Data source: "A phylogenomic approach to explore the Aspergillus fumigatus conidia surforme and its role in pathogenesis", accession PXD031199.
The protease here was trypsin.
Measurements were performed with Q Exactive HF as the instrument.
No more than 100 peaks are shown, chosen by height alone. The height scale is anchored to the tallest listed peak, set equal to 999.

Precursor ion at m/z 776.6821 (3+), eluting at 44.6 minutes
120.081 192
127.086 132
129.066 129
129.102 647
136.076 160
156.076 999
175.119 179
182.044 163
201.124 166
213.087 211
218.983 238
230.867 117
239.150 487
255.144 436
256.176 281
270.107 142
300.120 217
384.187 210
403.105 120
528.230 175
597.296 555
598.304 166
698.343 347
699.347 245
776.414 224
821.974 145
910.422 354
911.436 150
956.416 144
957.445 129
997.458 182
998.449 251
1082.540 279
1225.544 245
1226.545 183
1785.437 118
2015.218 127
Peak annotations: 156.076 -> y1+, 201.124 -> int SL, 213.087 -> int PD, 239.150 -> b2-NH3+, 255.144 -> y2+, 256.176 -> b2+, 300.120 -> int PDS, 384.187 -> y3+, 528.230 -> int PDSLD, 597.296 -> b5+, 598.304 -> b5+ isotope, 698.343 -> b6+, 699.347 -> b6+ isotope, 910.422 -> b8+, 997.458 -> b9+
Peptide call: VRPEDTPDSLDM[Oxidation]ADGDTLEVH [strong]
PTMs: oxidation on M12 | Formula: C95H150N26O40S | Calculated monoisotopic mass: 2327.0223 Da | Measured neutral mass: 2327.024 Da | Specificity: one end was not made by the enzyme | Residues whose order the peaks leave open: V1-R2, P3-D5, P7-D8, L10-L18